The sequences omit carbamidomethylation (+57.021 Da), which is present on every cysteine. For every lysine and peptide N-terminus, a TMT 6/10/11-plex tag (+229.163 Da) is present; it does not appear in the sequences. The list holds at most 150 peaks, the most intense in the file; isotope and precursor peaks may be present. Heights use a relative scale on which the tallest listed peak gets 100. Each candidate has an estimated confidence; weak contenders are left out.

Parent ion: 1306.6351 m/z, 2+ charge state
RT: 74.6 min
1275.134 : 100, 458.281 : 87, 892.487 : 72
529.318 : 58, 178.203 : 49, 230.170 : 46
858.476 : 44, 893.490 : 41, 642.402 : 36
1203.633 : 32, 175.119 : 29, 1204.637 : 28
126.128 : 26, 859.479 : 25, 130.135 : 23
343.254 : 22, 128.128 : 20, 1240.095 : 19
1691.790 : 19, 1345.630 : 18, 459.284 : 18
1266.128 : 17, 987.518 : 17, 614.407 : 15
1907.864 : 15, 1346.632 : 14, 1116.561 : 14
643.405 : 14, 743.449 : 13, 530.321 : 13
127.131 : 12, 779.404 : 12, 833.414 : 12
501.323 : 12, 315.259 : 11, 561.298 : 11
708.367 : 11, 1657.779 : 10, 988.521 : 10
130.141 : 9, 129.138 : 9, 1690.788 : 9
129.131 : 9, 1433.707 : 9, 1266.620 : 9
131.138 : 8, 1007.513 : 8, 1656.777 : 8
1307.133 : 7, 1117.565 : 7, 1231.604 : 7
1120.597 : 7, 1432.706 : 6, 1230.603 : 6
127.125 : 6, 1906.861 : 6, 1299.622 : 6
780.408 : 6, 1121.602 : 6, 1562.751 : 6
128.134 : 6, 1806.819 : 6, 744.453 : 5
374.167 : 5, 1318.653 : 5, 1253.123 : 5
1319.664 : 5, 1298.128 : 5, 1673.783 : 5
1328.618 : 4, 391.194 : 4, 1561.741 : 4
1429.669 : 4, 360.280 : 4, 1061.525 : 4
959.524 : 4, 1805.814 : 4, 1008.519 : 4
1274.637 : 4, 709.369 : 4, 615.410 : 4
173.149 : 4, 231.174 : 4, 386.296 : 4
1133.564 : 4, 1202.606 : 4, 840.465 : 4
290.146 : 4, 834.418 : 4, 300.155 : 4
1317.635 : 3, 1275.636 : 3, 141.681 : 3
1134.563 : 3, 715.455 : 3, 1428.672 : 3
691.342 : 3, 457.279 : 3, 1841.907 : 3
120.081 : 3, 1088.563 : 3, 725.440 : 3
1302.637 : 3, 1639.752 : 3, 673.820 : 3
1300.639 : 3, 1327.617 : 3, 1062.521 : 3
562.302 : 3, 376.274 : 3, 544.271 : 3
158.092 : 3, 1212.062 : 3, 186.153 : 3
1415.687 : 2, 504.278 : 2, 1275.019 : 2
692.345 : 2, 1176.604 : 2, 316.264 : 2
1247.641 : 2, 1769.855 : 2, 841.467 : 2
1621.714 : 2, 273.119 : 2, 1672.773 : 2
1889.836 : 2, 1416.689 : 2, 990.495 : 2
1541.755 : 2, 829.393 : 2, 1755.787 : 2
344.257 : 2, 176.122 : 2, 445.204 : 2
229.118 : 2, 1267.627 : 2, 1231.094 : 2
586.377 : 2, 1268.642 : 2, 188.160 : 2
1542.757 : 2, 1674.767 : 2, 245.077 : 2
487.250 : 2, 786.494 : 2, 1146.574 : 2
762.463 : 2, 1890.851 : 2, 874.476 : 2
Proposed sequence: LDAITDEENDM(ox)LDLAFGLTDR (firm)
Mods: oxidation on M11
Calculated mass: 2611.2526 Da
Error: +1.2 ppm
Matched intensity: 75%
Protein match: Adrenodoxin, mitochondrial (Fdx1, P46656)
Species: Mus musculus
Fragment ions: y1 at 175.119, y2 at 290.146, y3 at 391.194, y4 at 504.278, y5 at 561.298, y6 at 708.367, y7 at 779.404, y8 at 892.487, y9 at 1007.513, y10 at 1120.597, b1 at 343.254, b2 at 458.281, b3 at 529.318, b4 at 642.402, b5 at 743.449, b6 at 858.476, b7 at 987.518, b8 at 1116.561, b9 at 1230.603, b10 at 1345.630, y1-NH3 at 158.092, y2-NH3 at 273.119, y3-NH3 at 374.167, y4-NH3 at 487.250, y5-NH3 at 544.271, y6-NH3 at 691.342, y8-H2O at 874.476, y9-NH3 at 990.495, y11-CH4SO at 1203.633, y13-CH4SO at 1432.706, y14-CH4SO at 1561.741, y15-CH4SO at 1690.788, y16-CH4SO at 1805.814, y17-CH4SO at 1906.861, b5-H2O at 725.440, b6-H2O at 840.465, b10-H2O at 1327.617, b11-CH4SO at 1428.672, b12-CH4SO at 1541.755, b13-CH4SO at 1656.777, b14-CH4SO at 1769.855, a1 at 315.259, a3 at 501.323, a4 at 614.407, a5 at 715.455, a7 at 959.524, a8 at 1088.563, a9 at 1202.606, a10 at 1317.635, parent-CH4SO^2 at 1274.637, parent-NH3^2 at 1298.128, int(LD) at 229.118, int(DE) at 245.077, int(DAI) at 300.155, imm. F at 120.081, cleaved tag at 230.170, reporter ion at 126.128, reporter ion at 127.125, reporter ion at 127.131, reporter ion at 128.128, reporter ion at 128.134, reporter ion at 129.131, reporter ion at 129.138, reporter ion at 130.135, reporter ion at 130.141, reporter ion at 131.138, y1+i at 176.122, cleaved tag+i at 231.174, a1+i at 316.264, b1+i at 344.257, b2+i at 459.284, b3+i at 530.321, y5+i at 562.302, a4+i at 615.410, b4+i at 643.405, y6-NH3+i at 692.345, y6+i at 709.369, b5+i at 744.453, y7+i at 780.408, b6-H2O+i at 841.467, b6+i at 859.479, y8+i at 893.490, b7+i at 988.521, y9+i at 1008.519, b8+i at 1117.565, y10+i at 1121.602, y11-CH4SO+i at 1204.637, b9+i at 1231.604, b10+i at 1346.632, b11-CH4SO+i at 1429.669, y13-CH4SO+i at 1433.707, b12-CH4SO+i at 1542.757, y14-CH4SO+i at 1562.751, b13-CH4SO+i at 1657.779, y15-CH4SO+i at 1691.790, y16-CH4SO+i at 1806.819

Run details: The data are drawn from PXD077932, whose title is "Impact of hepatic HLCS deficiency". Sample: Mus musculus. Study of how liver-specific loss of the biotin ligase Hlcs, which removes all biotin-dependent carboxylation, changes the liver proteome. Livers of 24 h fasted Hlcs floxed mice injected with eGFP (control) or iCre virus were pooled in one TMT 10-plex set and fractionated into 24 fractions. The sample: run type: fraction series; material: liver; genotype: Hlcs floxed; time: 24 h fasted; tmt mix: eGFP-injected control and iCre-injected Hlcs liver knockout; fraction: 17. The enzyme used for digestion was trypsin. Which instrument and fragmentation? Orbitrap Fusion Lumos and HCD.